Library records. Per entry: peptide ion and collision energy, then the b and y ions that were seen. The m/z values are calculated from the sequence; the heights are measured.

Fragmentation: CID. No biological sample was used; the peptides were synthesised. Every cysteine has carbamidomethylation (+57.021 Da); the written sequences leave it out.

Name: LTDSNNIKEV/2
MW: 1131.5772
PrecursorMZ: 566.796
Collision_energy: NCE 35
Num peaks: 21
215.139 236 b2+
247.129 118 y2+
330.166 57 b3+
375.224 789 y3+
402.217 7 y7++
417.198 50 b4+
443.735 27 b8++
459.730 55 y8++
488.308 154 y4+
508.256 999 b9++
510.254 110 y9++
531.241 96 b5+
602.351 106 y5+
645.284 93 b6+
716.394 115 y6+
758.368 486 b7+
803.426 234 y7+
886.463 379 b8+
918.453 858 y8+
1015.505 203 b9+
1019.500 135 y9+

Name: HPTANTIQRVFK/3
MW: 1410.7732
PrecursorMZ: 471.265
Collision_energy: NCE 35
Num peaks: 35
147.113 15 y1+
197.128 2 y3++
235.119 136 b2+
261.127 1 b5++
275.179 23 y4++
294.181 33 y2+
311.651 15 b6++
336.167 8 b3+
339.208 17 y5++
368.193 4 b7++
393.250 51 y3+
395.750 15 y6++
407.204 24 b4+
432.222 1 b8++
446.274 16 y7++
503.296 22 y8++
510.273 19 b9++
521.247 64 b5+
538.814 43 y9++
549.351 24 y4+
559.807 48 b10++
589.338 220 y10++
622.294 92 b6+
633.341 102 b11++
637.864 999 y11++
677.409 168 y5+
735.378 3 b7+
790.493 18 y6+
863.437 1 b8+
891.541 5 y7+
1005.584 5 y8+
1019.538 1 b9+
1076.621 2 y9+
1118.607 1 b10+
1177.669 1 y10+

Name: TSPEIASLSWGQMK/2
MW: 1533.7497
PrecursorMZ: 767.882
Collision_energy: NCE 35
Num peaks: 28
278.153 14 y2+
286.140 2 b3+
406.212 26 y3+
415.182 15 b4+
425.218 1 y7++
463.233 73 y4+
504.253 1 y9++
528.266 38 b5+
599.304 52 b6+
625.316 3 y11++
649.313 98 y5+
673.842 999 y12++
686.336 17 b7+
717.358 18 y13++
736.345 264 y6+
799.420 43 b8+
849.429 69 y7+
886.452 29 b9+
936.461 176 y8+
1007.498 180 y9+
1072.531 19 b10+
1120.582 48 y10+
1129.552 26 b11+
1249.625 6 y11+
1257.611 27 b12+
1346.677 25 y12+
1388.651 23 b13+
1433.709 1 y13+

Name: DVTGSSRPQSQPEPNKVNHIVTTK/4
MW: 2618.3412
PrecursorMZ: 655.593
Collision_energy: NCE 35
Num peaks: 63
215.103 18 b2+
233.478 1 y6+++
248.160 1 y2+
271.492 2 y7+++
281.184 1 y5++
316.150 12 b3+
347.213 1 y9+++
349.208 1 y3+
352.172 1 b7++
373.172 2 b4+
400.698 1 b8++
417.579 1 y11+++
448.277 2 y4+
456.269 5 y8++
460.204 5 b5+
464.728 1 b9++
508.244 1 b10++
520.317 1 y9++
535.630 1 y14+++
547.236 2 b6+
561.361 2 y5+
564.641 6 y15+++
570.280 1 b16+++
572.273 13 b11++
577.338 2 y10++
620.799 2 b12++
625.864 23 y11++
639.678 24 y17+++
685.321 2 b13++
687.003 1 b19+++
690.386 2 y12++
691.711 15 y18+++
698.420 2 y6+
703.337 4 b7+
720.722 69 y19+++
724.698 4 b20+++
738.912 75 y13++
749.733 57 y20+++
757.721 2 b21+++
790.869 8 b15++
791.403 3 b22+++
800.390 1 b8+
802.941 999 y14++
812.462 3 y7+
825.086 7 b23+++
835.445 2 y23+++
846.457 6 y15++
854.916 2 b16++
904.450 1 b17++
910.487 3 y16++
911.531 3 y8+
928.448 2 b9+
959.013 2 y17++
961.472 1 b18++
1015.480 1 b10+
1030.001 1 b19++
1039.626 1 y9+
1080.580 1 y19++
1086.543 1 b20++
1143.539 2 b11+
1250.722 1 y11+
1252.664 1 y23++
1369.634 1 b13+

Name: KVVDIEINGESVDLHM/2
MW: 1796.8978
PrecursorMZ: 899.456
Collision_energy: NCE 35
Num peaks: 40
287.117 57 y2+
327.239 48 b3+
400.201 171 y3+
442.266 133 b4+
444.200 24 y8++
456.263 14 b8++
501.221 23 y9++
515.228 146 y4+
549.295 13 b10++
555.350 182 b5+
614.297 47 y5+
622.285 34 y11++
642.346 35 b12++
678.827 52 y12++
684.393 208 b6+
699.859 97 b13++
701.329 255 y6+
736.340 47 y13++
756.401 70 b14++
785.875 96 y14++
797.477 242 b7+
824.931 999 b15++
830.371 106 y7+
835.409 412 y15++
887.393 313 y8+
911.520 80 b8+
968.541 38 b9+
1001.436 445 y9+
1097.584 216 b10+
1114.520 333 y10+
1184.616 66 b11+
1243.562 380 y11+
1283.684 187 b12+
1356.646 245 y12+
1398.711 358 b13+
1471.673 163 y13+
1511.795 331 b14+
1570.742 153 y14+
1648.854 3 b15+
1669.810 63 y15+

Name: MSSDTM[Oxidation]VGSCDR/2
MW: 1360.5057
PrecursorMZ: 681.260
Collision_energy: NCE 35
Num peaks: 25
219.080 31 b2+
290.146 40 y2+
306.112 6 b3+
347.153 1 y6++
421.139 77 b4+
450.177 126 y3+
471.194 32 y8++
522.186 45 b5+
528.708 8 y9++
537.209 222 y4+
572.224 231 y10++
594.230 999 y5+
615.740 153 y11++
669.222 115 b6+
693.298 431 y6+
768.290 301 b7+
825.312 71 b8+
840.334 191 y7+
912.344 42 b9+
941.382 209 y8+
1056.408 97 y9+
1072.374 15 b10+
1143.441 167 y10+
1187.401 49 b11+
1230.473 53 y11+

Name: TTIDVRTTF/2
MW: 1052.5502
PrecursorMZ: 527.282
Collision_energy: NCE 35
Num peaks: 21
166.086 94 y1+
203.103 310 b2+
267.134 37 y2+
312.179 4 y5++
316.187 33 b3+
343.695 6 b6++
368.182 34 y3+
369.693 14 y6++
394.219 5 b7++
431.214 228 b4+
444.743 253 b8++
476.759 48 y8++
524.283 1 y4+
530.282 2 b5+
623.351 293 y5+
686.383 133 b6+
738.378 739 y6+
787.431 58 b7+
851.462 999 y7+
888.479 298 b8+
952.510 13 y8+

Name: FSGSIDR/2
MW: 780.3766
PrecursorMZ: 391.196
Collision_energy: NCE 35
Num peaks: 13
175.119 30 y1+
235.108 436 b2+
274.145 66 y5++
290.146 42 y2+
292.129 11 b3+
317.661 8 y6++
379.161 56 b4+
403.230 126 y3+
490.262 93 y4+
492.245 17 b5+
547.283 999 y5+
607.272 21 b6+
634.315 257 y6+

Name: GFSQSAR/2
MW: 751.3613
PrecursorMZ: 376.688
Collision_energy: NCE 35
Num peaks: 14
175.119 64 y1+
205.097 357 b2+
231.127 40 y4++
246.156 64 y2+
274.643 252 y5++
292.129 124 b3+
333.188 186 y3+
348.177 246 y6++
420.188 71 b4+
461.247 169 y4+
507.220 51 b5+
548.279 999 y5+
578.257 26 b6+
695.347 9 y6+